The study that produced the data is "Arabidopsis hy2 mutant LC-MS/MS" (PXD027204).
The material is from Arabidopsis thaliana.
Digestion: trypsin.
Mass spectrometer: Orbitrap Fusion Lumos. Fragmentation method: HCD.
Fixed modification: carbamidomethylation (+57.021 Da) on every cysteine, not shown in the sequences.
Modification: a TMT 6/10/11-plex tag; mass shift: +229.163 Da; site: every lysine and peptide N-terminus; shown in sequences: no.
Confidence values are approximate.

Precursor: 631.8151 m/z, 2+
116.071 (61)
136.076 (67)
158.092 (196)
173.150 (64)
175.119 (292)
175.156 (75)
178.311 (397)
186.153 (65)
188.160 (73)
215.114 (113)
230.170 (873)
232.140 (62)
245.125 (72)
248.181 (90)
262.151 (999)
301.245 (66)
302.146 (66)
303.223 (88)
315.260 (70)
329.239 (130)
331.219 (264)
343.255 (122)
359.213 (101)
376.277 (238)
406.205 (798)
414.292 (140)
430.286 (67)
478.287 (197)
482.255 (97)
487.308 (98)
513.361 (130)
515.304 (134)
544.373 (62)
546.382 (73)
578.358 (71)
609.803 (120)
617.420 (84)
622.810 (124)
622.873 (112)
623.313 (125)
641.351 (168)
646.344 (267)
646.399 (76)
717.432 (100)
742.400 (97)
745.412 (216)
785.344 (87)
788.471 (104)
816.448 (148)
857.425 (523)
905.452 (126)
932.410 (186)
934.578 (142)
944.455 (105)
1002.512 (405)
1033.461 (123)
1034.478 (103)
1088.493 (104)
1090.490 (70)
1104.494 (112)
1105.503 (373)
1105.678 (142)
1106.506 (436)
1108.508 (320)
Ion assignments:
175.119,y1
232.140,y2
406.205,y4
785.344,y7
932.410,y8
331.219,b1
478.287,b2
641.351,b3
742.400,b4
857.425,b5
944.455,b6
158.092,y1-NH3
215.114,y2-NH3
302.146,y3-NH3
303.223,a1
622.810,parent-H2O^2+
136.076,immonium Y
230.170,intact tag
623.313,parent-H2O^2+ iso1
Assignment: TFYTDSSGR
Estimated probability: 0.99
Intensity explained: 38% | Order not shown by the fragments: none
Probably co-isolated: EGVMVAADSR (2+), giving y2 262.151, b3 515.304, b4 646.344, b5 745.412, b6 816.448, y9 905.452, b8 1002.512